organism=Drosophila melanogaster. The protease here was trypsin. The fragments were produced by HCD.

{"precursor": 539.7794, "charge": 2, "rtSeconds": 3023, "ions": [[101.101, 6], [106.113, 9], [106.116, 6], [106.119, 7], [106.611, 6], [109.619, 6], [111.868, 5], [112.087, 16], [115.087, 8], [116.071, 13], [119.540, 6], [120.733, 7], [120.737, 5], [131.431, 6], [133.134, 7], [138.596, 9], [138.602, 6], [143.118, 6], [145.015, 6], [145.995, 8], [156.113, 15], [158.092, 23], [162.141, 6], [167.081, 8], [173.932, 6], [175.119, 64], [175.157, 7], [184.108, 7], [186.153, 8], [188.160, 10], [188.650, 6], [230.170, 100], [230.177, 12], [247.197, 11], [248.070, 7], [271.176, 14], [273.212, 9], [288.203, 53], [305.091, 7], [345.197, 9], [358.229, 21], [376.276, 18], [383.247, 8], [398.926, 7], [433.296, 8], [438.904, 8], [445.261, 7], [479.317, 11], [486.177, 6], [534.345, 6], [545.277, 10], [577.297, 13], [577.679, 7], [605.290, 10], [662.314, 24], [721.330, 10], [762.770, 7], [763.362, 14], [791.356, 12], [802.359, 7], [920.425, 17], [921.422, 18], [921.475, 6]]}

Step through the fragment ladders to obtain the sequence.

Precursor: m/z 539.7794; charge: 2+; neutral mass: 1077.544 Da.

y ions read from the C-terminal end; the starting point is water plus a proton (19.018):
y1 175.119: +156.101 = R
y2 288.203: +113.084 = L/I
y? 721.330: +433.127 = unidentified residues
Step from the last y ion to MH+: 357.22 = Q with the terminal +229.16

b-ion ladder, read starting at the N-terminus, from a single proton (1.007):
b1 358.229: +357.222 = Q with the terminal +229.16
b2 445.261: +87.032 = S
b3 605.290: +160.029 = C(+57.02)
b4 662.314: +57.024 = G
b5 791.356: +129.042 = E
From the final b ion to the full peptide (MH+, water subtracted): 269.18 = a gap consistent with L/I + R

Assigned peptide (tmt)-QSC(cam)GELR, theoretical mass 1077.544 Da. Telling L from I takes more than these masses.

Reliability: 0.99
What each peak is: y1 +R = 175.119, y2 +L = 288.203, y6 = 721.330, b1 +(tmt)-Q = 358.229, b2 +S = 445.261, b3 +C(cam) = 605.290, b4 +G = 662.314, b5 +E = 791.356, y1-NH3 = 158.092, y2-NH3 = 271.176, a3 = 577.297, a5 = 763.362, SC(cam)G internal = 305.091, Imm-R-NH3 = 112.087, whole tag = 230.170